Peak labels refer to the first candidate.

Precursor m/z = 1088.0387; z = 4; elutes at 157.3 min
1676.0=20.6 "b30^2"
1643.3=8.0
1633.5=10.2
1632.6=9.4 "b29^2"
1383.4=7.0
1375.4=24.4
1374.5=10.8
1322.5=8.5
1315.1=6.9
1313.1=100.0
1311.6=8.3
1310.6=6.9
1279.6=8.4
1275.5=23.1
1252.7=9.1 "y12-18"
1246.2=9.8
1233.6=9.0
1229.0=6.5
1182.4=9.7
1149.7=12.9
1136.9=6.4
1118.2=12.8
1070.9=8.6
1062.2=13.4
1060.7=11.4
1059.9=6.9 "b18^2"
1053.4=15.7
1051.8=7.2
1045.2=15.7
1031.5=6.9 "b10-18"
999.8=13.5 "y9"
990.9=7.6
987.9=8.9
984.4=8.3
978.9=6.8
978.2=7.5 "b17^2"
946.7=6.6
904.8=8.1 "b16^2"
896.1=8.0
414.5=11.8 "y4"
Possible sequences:
- SAIRDPNPVVC(cam)LENEIM(ox)YGSPFEISDEALSPDFLIPIGK - 60%
- other - 40%

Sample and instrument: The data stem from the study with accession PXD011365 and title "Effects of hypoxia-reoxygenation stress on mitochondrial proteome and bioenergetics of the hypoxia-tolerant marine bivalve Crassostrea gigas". This one is from Magallana gigas. Sample conditions: material: gill mitochondria; extract: phosphoprotein-enriched mitochondrial proteins. Proteins were cut into peptides with trypsin. Peptide fragmentation: CID. Fragment masses are of low resolution, good to about 0.5 m/z.